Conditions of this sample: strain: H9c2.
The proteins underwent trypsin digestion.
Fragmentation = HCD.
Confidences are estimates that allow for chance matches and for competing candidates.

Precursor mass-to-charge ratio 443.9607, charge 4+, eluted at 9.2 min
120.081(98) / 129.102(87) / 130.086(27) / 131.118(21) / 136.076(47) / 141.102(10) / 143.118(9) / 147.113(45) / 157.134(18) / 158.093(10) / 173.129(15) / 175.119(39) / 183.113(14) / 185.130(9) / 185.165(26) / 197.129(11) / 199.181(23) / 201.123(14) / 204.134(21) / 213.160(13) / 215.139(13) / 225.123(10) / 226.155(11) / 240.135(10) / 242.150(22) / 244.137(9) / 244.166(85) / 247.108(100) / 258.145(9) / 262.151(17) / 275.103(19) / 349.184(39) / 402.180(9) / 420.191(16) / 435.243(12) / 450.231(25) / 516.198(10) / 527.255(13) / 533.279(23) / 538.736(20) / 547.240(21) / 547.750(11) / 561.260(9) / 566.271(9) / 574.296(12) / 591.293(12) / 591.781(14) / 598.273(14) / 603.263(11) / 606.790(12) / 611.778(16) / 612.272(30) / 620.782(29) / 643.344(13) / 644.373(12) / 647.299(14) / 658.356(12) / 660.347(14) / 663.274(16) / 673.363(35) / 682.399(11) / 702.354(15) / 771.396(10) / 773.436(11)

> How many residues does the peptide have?
Residues: 15.

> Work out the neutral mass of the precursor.
The expression (m/z − 1.00728) × 4 evaluates to 1771.814 Da.

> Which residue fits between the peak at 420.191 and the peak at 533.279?
Here the gap is 113.088, a match for leucine or isoleucine (L/I) with its residue mass of 113.084.

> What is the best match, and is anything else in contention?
{"KM(+15.99)GSIFDREDQTSSR": 0.99}

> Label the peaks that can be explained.
imm F 120.081
y1-NH3+ 158.093
y1+ 175.119
internal GSI-H2O 240.135
y2-H2O+ 244.137
internal GSI 258.145
y2+ 262.151
y3+ 349.184
b4-H2O+ 402.180
b4+ 420.191
y4+ 450.231
b5+ 533.279
y9-NH3++ 538.736
y5-NH3+ 561.260
b10++ 598.273
y10-H2O++ 611.778
y10-NH3++ 612.272
y10++ 620.782

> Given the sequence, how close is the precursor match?
That is an error of -1.2 ppm, since the calculated m/z is 443.9613.

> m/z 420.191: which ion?
It is b4+ at m/z 420.191: the first 4 residues (KMGS), charge 1+.

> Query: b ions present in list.
b4, b5 and b10.

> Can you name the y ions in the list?
y1, y2, y3, y4 and y10.